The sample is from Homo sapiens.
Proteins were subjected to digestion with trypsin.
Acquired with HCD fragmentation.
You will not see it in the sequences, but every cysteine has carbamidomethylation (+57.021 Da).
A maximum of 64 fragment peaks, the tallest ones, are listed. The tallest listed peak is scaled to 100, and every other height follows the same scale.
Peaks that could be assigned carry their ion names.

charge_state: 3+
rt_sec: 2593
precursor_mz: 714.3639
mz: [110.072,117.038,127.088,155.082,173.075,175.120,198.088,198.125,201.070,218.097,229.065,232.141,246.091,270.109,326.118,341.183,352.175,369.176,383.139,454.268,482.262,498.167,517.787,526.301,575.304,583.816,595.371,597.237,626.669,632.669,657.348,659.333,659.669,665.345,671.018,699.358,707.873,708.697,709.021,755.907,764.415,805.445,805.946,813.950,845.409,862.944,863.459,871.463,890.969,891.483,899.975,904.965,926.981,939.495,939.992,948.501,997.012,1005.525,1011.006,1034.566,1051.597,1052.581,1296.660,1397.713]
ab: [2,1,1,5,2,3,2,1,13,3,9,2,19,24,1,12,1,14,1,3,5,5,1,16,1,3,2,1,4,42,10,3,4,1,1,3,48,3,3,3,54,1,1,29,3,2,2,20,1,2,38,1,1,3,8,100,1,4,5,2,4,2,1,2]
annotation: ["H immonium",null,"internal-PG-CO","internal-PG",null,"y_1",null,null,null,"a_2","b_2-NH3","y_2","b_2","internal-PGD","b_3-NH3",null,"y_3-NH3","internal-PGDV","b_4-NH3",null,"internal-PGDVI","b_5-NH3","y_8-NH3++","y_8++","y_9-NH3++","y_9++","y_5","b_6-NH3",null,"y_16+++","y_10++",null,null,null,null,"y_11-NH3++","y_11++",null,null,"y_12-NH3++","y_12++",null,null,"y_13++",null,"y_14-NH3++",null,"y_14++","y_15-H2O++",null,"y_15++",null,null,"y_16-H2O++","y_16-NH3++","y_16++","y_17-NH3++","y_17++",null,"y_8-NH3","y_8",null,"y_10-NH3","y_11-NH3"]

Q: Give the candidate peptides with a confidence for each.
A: {"MNPGDVITFDNWRLLHGR": 0.99}